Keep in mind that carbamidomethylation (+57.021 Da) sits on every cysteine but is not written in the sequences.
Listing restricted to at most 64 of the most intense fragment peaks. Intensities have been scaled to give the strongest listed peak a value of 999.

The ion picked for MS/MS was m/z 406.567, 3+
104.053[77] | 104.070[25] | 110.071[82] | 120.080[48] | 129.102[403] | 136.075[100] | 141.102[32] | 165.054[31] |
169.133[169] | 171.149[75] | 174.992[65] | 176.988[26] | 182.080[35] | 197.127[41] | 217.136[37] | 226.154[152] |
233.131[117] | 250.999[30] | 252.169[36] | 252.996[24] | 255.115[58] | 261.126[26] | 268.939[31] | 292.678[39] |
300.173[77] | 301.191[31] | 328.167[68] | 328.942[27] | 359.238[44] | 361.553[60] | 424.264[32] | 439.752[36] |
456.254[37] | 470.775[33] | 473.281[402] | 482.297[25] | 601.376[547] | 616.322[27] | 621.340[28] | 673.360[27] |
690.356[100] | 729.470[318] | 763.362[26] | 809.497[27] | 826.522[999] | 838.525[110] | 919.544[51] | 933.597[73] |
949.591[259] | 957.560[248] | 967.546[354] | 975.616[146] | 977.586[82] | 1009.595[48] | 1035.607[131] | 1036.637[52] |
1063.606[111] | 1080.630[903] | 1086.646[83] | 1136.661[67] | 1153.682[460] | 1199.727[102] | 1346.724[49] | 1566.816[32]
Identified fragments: 359.238 = y3 +RIA, 473.281 = y4 +N, 601.376 = y5 +K, 301.191 = y5 2+, 729.470 = y6 +K, 826.522 = y7 +P, 957.560 = y8 +M, 261.126 = b2 +M[Oxidation]L, 456.254 = y4-NH3, 292.678 = y5-NH3 2+, 809.497 = y7-NH3, 470.775 = y8-NH3 2+, 197.127 = b2-CH4SO, 328.167 = b3-CH4SO, 233.131 = a2, 104.053 = Imm-M
Possible sequences:
1. M[Oxidation]LMPKKNRIA [98%]
Modified residues: oxidation on M1
Monoisotopic mass: 1216.6784 Da
Matched intensity: 38%
Backbone bonds with an ion: 6 of 9

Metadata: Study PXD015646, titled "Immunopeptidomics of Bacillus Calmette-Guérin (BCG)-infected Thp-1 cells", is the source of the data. Recorded for this sample: organism: Homo sapiens infected with Mycobacterium bovis BCG; strain: THP-1; material: macrophage-like cells (PMA-differentiated); treatment: infection with BCG-GFP; extract: HLA class I-bound peptides (W6/32 immunoprecipitation); fraction: pooled even HPLC fractions. Digestion enzyme: none used. Note that the instrument was Orbitrap Fusion Lumos.